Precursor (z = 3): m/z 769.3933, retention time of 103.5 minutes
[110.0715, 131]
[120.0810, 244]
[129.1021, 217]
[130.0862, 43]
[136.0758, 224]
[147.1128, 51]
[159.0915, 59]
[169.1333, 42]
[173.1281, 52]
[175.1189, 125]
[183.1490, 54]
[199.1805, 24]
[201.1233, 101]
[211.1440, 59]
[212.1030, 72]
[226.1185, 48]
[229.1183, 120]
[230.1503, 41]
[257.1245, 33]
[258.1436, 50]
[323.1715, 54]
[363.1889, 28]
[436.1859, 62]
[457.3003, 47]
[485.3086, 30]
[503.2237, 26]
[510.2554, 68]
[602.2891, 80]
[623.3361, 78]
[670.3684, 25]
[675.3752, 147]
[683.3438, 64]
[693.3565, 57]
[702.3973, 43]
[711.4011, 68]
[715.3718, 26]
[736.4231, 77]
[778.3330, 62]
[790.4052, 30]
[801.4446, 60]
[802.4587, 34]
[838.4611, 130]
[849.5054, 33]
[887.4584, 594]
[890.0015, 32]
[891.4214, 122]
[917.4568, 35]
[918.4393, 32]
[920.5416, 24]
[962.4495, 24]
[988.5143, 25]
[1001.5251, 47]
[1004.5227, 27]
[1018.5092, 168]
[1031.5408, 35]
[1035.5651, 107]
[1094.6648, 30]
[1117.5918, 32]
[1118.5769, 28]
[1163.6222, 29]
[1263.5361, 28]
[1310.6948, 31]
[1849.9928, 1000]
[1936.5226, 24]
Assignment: IPLAQSEVYVSDILDNIC(cam)EK, probability 90%
PTMs: carbamidomethylation on C18; Calculated mass: 2305.1512 Da; Precursor error: +3.0 ppm; Intensity explained: 21%; From protein: Protein seele (LOC410890, A0A7M7IT99); Residues whose order the peaks leave open: I1-P2, L3-V8, V10-D12, D15-I17, C18-E19
Fragment annotation: 129.1021: y1-H2O+, 130.0862: y1-NH3+, 136.0758: immonium Y, 147.1128: y1+, 183.1490: a2+, 211.1440: b2+, 258.1436: y2-H2O+, 436.1859: y3+, 778.3330: y6+, 838.4611: b8+, 891.4214: y7+, 1001.5251: b9+, 1004.5227: y8+

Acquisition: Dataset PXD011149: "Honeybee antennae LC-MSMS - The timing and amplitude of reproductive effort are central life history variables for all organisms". Sampled organism(s): Apis mellifera. Peptides were produced with trypsin as the protease. Spectra from Q Exactive.